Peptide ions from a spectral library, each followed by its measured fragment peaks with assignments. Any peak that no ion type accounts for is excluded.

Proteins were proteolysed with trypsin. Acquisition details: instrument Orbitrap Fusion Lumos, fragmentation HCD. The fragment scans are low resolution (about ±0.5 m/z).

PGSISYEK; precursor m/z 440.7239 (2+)
155.03:16.3 (b2)
214.19:2.7 (a3)
224.18:5.4 (b3-18)
242.16:17.4 (b3)
258.19:19.5 (y2-18)
276.16:27.2 (y2)
327.23:17.0 (a4)
337.19:5.1 (b4-18)
355.19:6.0 (b4)
431.91:14.8 (prec-18^2)
508.30:4.0 (y4-18)
526.33:31.3 (y4)
527.26:8.8 (y4 M+1)
639.36:11.1 (y5)
640.32:4.8 (y5 M+1)
708.42:2.5 (y6-18)
716.31:3.9 (b7-18)
726.39:29.7 (y6)
727.38:14.6 (y6 M+1)
734.43:21.7 (b7)
765.35:9.3 (y7-18)
783.41:100.0 (y7)
784.41:54.7 (y7 M+1)
Probability: 0.99

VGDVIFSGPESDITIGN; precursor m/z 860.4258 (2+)
190.10:70.2 (y2)
272.12:100.0 (b3)
303.14:48.0 (y3)
343.23:76.5 (a4)
371.22:89.6 (b4)
372.22:14.4 (b4 M+1)
404.24:19.3 (y4)
456.32:41.5 (a5)
484.30:57.4 (b5)
485.33:11.9 (b5 M+1)
603.36:20.7 (a6)
631.36:58.2 (b6)
700.43:49.0 (b7-18)
718.47:34.1 (b7)
757.44:16.2 (b8-18)
775.47:24.4 (b8)
776.50:11.8 (b8 M+1)
1001.56:22.9 (b10)
1002.50:14.4 (y10)
1088.57:13.8 (b11)
1185.61:14.0 (b12-18)
1203.58:92.0 (b12)
1204.59:48.3 (b12 M+1)
1316.75:16.9 (b13)
1399.69:64.2 (b14-18)
1400.73:41.1 (b14-18 M+1)
1417.79:14.1 (b14)
1418.76:12.8 (b14 M+1)
Probability: 0.99

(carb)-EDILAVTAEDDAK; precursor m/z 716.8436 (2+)
173.04:26.8 (b1)
201.18:9.7 (y2-17)
218.16:10.1 (y2)
288.12:58.2 (b2)
333.21:13.5 (y3)
373.17:55.6 (a3)
383.19:4.4 (b3-18)
401.24:100.0 (b3)
402.25:16.5 (b3 M+1)
431.19:6.2 (y4-17)
448.21:36.7 (y4)
449.19:5.7 (y4 M+1)
496.28:5.5 (b4-18)
514.26:68.9 (b4)
515.29:13.9 (b4 M+1)
559.28:10.0 (y5-18)
577.30:33.1 (y5)
578.29:9.4 (y5 M+1)
585.29:34.7 (b5)
586.33:10.2 (b5 M+1)
631.29:4.7 (y6-17)
648.31:34.0 (y6)
649.18:7.3 (y6 M+1)
731.38:6.4 (y7-18)
749.40:85.7 (y7)
750.38:21.5 (y7 M+1)
848.44:59.5 (y8)
849.40:21.6 (y8 M+1)
901.42:5.1 (y9-18)
902.46:17.1 (y9-17)
903.46:5.8 (y9-17 M+1)
919.46:91.8 (y9)
1014.52:4.3 (y10-18)
1032.57:72.9 (y10)
1260.69:9.2 (y12)
1261.65:5.2 (y12 M+1)
Probability: 0.90